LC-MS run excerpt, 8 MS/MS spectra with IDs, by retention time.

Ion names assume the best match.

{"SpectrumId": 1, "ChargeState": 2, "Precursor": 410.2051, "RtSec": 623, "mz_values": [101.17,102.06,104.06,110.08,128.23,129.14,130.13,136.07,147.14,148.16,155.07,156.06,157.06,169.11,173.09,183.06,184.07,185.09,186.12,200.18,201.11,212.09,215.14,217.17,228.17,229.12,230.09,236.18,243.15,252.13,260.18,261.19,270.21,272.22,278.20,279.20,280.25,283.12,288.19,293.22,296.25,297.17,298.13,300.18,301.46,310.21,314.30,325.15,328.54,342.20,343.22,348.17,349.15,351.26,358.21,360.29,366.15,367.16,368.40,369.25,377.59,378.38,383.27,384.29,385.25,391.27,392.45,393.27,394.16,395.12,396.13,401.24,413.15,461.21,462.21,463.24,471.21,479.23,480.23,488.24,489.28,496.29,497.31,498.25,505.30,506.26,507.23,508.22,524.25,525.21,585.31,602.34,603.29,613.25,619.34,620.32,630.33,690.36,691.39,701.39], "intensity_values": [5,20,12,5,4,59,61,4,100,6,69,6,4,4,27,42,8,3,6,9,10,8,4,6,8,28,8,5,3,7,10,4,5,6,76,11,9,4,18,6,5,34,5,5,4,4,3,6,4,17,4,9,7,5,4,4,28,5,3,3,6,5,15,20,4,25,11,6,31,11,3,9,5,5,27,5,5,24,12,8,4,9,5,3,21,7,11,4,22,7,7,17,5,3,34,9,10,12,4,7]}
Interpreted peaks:
147.14 y1
278.20 y2
391.27 y3
505.30 y4
619.34 y5
690.36 y6
201.11 b2
129.14 y1-H2O
130.13 y1-NH3
260.18 y2-H2O
488.24 y4-NH3
602.34 y5-NH3
183.06 b2-H2O
297.17 b3-H2O
524.25 b5-H2O
102.06 a1
173.09 a2
104.06 immonium M
506.26 y4 isotope
603.29 y5-NH3 isotope
620.32 y5 isotope
691.39 y6 isotope
Best match: EANNIMK
P(correct): 0.99
Precursor error: +0.0 ppm | Protein match: H+-ATPase subunit H (Ccel_1879, B8I384) | Protein positions: 68-74

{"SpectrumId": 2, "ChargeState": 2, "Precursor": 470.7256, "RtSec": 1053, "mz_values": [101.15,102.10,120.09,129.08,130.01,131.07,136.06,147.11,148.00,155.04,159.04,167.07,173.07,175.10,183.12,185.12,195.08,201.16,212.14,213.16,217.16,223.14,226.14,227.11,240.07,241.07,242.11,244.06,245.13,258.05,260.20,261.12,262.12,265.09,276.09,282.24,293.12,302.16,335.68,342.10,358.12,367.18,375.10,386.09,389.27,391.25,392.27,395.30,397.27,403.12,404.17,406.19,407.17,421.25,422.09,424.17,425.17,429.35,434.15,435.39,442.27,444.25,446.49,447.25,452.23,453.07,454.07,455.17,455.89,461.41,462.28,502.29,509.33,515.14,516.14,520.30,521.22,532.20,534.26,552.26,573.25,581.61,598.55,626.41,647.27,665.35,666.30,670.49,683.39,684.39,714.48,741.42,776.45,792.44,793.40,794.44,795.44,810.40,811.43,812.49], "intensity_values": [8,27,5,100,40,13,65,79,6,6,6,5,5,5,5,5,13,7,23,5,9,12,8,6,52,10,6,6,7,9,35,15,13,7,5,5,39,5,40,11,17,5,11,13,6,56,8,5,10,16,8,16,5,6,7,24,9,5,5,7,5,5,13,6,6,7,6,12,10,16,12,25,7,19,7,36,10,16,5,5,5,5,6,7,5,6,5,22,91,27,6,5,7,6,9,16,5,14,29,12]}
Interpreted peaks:
147.11 y1
260.20 y2
391.25 y3
520.30 y4
683.39 y5
811.43 y6
406.19 y6 2+
258.05 b2
421.25 b3
129.08 y1-H2O
502.29 y4-H2O
665.35 y5-H2O
793.40 y6-H2O
240.07 b2-H2O
403.12 b3-H2O
532.20 b4-H2O
102.10 a1
794.44 b6 or y6-NH3
136.06 immonium Y
392.27 y3 isotope
521.22 y4 isotope
684.39 y5 isotope
812.49 y6 isotope
Best match: EQYEMIK
P(correct): 0.99
Precursor error: -0.6 ppm | Protein match: cellulase (Ccel_1207, B8I0I9) | Protein positions: 559-565

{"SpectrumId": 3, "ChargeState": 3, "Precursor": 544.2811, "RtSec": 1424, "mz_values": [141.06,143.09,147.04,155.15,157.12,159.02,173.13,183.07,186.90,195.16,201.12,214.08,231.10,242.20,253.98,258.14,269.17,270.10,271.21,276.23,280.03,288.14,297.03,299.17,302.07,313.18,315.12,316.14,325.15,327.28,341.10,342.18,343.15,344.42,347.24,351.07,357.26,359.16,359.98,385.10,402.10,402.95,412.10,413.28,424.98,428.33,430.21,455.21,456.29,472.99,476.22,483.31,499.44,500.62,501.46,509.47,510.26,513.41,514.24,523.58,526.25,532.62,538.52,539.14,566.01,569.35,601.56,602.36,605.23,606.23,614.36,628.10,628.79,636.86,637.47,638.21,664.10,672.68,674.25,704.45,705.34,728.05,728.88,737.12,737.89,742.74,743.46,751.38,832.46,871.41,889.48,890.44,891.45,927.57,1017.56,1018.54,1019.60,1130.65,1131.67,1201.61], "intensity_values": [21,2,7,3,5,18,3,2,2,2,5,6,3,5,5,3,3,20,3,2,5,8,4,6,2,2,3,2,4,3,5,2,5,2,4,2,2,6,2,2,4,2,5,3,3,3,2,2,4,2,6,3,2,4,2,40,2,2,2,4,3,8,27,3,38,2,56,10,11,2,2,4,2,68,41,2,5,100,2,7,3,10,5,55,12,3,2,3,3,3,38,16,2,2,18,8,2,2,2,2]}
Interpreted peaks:
147.04 y1
276.23 y2
347.24 y3
476.22 y4
605.23 y5
704.45 y6
832.46 y7
889.48 y8
1017.56 y9
509.47 y9 2+
1130.65 y10
566.01 y10 2+
1201.61 y11
601.56 y11 2+
636.86 y12 2+
672.68 y13 2+
737.12 y14 2+
159.02 b2
288.14 b3
359.16 b4
430.21 b5
614.36 b7
927.57 b10
258.14 y2-H2O
728.05 y14-H2O 2+
141.06 b2-H2O
270.10 b3-H2O
538.52 precursor-H2O 3+
359.98 b4 isotope
606.23 y5 isotope
705.34 y6 isotope
890.44 y8 isotope
1018.54 y9 isotope
1131.67 y10 isotope
Best match: GTEAAAIKGQVEEAEK
P(correct): 0.99
Precursor error: +0.3 ppm | Protein match: Radical SAM domain protein (Ccel_1045, B8I9E7) | Protein positions: 322-337

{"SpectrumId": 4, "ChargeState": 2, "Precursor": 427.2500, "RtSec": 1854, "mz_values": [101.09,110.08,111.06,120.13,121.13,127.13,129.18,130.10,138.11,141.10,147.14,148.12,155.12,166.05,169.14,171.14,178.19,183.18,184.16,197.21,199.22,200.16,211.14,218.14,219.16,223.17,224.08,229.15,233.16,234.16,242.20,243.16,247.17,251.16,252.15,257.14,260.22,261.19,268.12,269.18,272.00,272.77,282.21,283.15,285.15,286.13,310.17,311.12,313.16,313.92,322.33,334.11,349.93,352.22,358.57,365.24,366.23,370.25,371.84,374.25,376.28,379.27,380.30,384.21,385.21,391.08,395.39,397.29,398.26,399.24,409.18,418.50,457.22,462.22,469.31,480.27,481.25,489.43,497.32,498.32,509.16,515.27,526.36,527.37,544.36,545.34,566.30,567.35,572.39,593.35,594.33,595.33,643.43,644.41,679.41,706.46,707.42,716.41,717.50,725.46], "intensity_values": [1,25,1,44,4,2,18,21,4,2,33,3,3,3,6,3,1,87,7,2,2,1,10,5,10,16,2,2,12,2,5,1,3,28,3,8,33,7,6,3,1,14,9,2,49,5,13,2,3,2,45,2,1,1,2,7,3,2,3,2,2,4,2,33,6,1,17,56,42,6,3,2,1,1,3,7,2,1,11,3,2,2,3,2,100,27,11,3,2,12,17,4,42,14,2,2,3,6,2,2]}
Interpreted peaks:
147.14 y1
260.22 y2
397.29 y3
544.36 y4
272.77 y4 2+
643.43 y5
322.33 y5 2+
211.14 b2
310.17 b3
594.33 b5
707.42 b6
129.18 y1-H2O
130.10 y1-NH3
242.20 y2-H2O
379.27 y3-H2O
526.36 y4-H2O
183.18 a2
282.21 a3
566.30 a5
110.08 immonium H
120.13 immonium F
545.34 y4 isotope
595.33 b5 isotope
644.41 y5 isotope
Best match: (pyro)-QVVFHIK
P(correct): 0.99
Precursor error: -0.4 ppm | Protein match: Uncharacterized protein (Ccel_1342, B8I198) | Protein positions: 22-28

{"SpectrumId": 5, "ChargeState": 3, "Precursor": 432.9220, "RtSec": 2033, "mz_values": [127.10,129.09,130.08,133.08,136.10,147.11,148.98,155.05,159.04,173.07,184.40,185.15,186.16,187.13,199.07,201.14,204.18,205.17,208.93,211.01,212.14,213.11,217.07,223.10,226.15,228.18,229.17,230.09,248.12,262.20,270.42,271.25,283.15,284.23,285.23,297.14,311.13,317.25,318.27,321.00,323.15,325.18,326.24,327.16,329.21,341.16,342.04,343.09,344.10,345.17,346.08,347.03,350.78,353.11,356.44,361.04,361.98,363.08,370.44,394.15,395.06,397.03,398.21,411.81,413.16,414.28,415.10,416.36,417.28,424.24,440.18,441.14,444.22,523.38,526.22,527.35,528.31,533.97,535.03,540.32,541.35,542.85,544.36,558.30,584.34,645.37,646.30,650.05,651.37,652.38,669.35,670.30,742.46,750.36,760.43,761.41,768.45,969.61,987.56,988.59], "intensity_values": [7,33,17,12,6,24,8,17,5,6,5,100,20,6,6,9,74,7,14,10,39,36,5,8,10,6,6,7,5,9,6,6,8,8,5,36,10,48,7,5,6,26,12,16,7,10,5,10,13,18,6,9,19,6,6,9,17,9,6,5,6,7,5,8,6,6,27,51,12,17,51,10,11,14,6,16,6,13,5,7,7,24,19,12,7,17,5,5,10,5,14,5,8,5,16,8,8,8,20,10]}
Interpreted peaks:
147.11 y1
204.18 y2
317.25 y3
416.36 y4
544.36 y5
645.37 y6
760.43 y7
987.56 y10
542.85 y11 2+
424.24 b5
327.16 b7 2+
129.09 y1-H2O
527.35 y5-NH3
742.46 y7-H2O
533.97 y11-H2O 2+
185.15 a2
417.28 y4 isotope
528.31 y5-NH3 isotope
646.30 y6 isotope
761.41 y7 isotope
988.59 y10 isotope
Best match: VLPGGIDTQVIGK
P(correct): 0.99
Precursor error: -0.6 ppm | Protein match: Uncharacterized protein (Ccel_0895, B8I8N4) | Protein positions: 45-57

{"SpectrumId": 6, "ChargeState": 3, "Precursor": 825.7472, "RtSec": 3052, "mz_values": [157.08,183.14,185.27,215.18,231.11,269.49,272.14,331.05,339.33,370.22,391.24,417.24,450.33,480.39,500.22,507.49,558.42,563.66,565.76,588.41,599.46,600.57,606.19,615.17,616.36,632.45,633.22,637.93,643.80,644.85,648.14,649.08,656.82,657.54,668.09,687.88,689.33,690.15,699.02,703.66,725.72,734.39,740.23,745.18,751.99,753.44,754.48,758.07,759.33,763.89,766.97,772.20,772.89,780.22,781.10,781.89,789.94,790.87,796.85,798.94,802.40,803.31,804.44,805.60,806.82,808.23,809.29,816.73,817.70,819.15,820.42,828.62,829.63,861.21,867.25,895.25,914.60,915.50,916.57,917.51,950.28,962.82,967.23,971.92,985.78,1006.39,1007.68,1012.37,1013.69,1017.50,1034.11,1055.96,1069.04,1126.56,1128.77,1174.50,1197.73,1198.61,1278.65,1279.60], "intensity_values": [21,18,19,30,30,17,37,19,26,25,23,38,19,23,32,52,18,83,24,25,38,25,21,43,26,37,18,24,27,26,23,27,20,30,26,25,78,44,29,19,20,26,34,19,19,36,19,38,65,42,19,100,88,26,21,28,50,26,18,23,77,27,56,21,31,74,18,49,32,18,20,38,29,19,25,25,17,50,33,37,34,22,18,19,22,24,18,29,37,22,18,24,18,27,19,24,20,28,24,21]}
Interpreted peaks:
272.14 y2
588.41 y5
689.33 y6
802.40 y7
915.50 y8
1278.65 y11
861.21 y16 2+
917.51 y17 2+
450.33 b9 2+
507.49 b10 2+
1126.56 b11
563.66 b11 2+
1197.73 b12
599.46 b12 2+
656.82 b13 2+
157.08 y1-H2O
828.62 b16-H2O 2+
690.15 y6 isotope
803.31 y7 isotope
916.57 y8 isotope
1279.60 y11 isotope
Best match: RPAMGEISGNIADFTIITSDNPR
P(correct): 0.99
Precursor error: -1.1 ppm | Protein match: UDP-N-acetylmuramoyl-L-alanyl-D-glutamate--2,6-diaminopimelate ligase (murE, B8I6G9) | Protein positions: 383-405

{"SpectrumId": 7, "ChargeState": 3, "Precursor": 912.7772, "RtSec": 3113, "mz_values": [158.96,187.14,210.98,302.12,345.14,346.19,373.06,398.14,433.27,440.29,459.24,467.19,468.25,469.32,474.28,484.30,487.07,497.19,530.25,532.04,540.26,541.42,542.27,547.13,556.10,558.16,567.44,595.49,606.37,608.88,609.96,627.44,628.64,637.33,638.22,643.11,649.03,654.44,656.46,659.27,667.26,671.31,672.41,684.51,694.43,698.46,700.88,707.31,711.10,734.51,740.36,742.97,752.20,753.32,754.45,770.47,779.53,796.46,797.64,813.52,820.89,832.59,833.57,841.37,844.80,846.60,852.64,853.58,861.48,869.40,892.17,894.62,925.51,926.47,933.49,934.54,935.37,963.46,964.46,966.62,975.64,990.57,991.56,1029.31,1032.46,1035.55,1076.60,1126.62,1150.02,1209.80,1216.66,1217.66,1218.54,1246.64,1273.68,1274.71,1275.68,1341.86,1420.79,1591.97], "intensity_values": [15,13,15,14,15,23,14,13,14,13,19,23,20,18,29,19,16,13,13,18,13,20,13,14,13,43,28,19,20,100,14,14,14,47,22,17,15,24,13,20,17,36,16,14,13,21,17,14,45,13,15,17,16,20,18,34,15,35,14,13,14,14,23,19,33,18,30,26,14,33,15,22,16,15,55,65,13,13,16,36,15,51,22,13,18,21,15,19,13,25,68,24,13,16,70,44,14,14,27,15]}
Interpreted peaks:
346.19 y3
606.37 y5
707.31 y6
933.49 y8
990.57 y9
1216.66 y11
608.88 y11 2+
1273.68 y12
637.33 y12 2+
1420.79 y13
711.10 y13 2+
796.46 y15 2+
934.54 y17 2+
187.14 b2
302.12 b3
558.16 b6
671.31 b7
770.47 b8
869.40 b9
540.26 b6-H2O
530.25 a6
459.24 a5 or y4
672.41 b7 isotope
991.56 y9 isotope
1217.66 y11 isotope
1274.71 y12 isotope
Best match: DADANALVVYLGNFGPEGPETM(ox)LAQK
P(correct): 0.99
Precursor error: -0.5 ppm | Protein match: L-fucose isomerase-like protein (Ccel_3469, B8I294) | Protein positions: 64-89

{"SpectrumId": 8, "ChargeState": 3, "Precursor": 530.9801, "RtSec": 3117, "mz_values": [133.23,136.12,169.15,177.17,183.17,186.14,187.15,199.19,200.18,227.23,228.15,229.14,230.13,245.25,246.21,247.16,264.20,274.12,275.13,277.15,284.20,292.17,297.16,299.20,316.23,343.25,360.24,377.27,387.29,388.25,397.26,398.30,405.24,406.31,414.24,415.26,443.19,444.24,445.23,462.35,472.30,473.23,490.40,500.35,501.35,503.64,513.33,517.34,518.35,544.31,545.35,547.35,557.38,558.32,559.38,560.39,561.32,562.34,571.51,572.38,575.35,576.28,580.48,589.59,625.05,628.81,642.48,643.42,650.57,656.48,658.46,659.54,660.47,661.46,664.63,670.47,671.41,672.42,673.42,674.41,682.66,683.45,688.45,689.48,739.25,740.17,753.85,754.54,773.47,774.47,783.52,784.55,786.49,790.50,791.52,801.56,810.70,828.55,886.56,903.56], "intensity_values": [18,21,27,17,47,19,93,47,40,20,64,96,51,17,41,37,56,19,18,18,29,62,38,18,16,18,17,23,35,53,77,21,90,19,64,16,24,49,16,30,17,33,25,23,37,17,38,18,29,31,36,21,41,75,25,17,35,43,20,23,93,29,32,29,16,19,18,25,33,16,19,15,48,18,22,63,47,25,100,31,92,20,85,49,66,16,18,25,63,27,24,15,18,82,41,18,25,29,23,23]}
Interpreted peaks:
246.21 y2
414.24 y4
561.32 y5
689.48 y6
790.50 y7
903.56 y8
650.57 y12 2+
292.17 b2
405.24 b3
518.35 b4
575.35 b5
688.45 b6
801.56 b7
589.59 b10 2+
673.42 b12 2+
228.15 y2-H2O
299.20 y3-H2O
274.12 b2-H2O
557.38 b5-H2O
670.47 b6-H2O
783.52 b7-H2O
264.20 a2
377.27 a3
547.35 a5
136.12 immonium Y
406.31 b3 isotope
415.26 y4 isotope
576.28 b5 isotope
784.55 b7-H2O isotope
791.52 y7 isotope
Best match: QYLIGLITKFPAQV
P(correct): 0.99
Precursor error: +0.2 ppm | Protein match: Beta-xylanase (xyn10A, Q0PRN5) | Protein positions: 410-423

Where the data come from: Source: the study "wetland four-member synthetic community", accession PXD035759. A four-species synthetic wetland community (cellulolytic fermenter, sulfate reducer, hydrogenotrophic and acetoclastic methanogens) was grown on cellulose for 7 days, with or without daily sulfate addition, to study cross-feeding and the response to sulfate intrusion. Recorded for this sample: organism: Ruminiclostridium cellulolyticum + Desulfovibrio vulgaris + Methanospirillum hungatei + Methanosaeta concilii; strain: H10 + Hildenborough + JF-1 + GP6; material: cells (quad-culture cell pellet); medium: modified VM medium with 10 g/L cellulose. For digestion, trypsin was used. Recorded with HCD fragmentation (instrument: LTQ Orbitrap Elite). Low-resolution MS/MS; allow 0.5 m/z on fragment masses.